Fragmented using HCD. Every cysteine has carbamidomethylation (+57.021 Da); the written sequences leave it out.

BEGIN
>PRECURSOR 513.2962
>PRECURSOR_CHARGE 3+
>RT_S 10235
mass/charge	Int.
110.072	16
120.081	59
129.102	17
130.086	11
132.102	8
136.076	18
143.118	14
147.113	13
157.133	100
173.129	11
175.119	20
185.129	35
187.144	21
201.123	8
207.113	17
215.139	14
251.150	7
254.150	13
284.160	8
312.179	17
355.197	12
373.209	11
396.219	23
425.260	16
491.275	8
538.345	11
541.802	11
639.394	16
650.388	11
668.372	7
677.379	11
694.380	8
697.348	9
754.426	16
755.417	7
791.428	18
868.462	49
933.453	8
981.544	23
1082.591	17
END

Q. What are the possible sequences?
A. AIASLTLNDTLLHR
Confidence: firm
Alternatives: none found

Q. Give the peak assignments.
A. imm. H 110.072, a2 157.133, int SL-CO 173.129, y1 175.119, b2 185.129, int LT-CO 187.144, int SL 201.123, int LT 215.139, int LH 251.150, y2 312.179, int ASLT 373.209, y3 425.260, y8²⁺ 491.275, y4 538.345, y9²⁺ 541.802, y5 639.394, y12-H2O²⁺ 668.372, y12²⁺ 677.379, y6 754.426, y7 868.462, y8 981.544, y9 1082.591

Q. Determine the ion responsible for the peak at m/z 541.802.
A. The ion y9²⁺ accounts for m/z 541.802: the last 9 residues (TLNDTLLHR), charge 2+.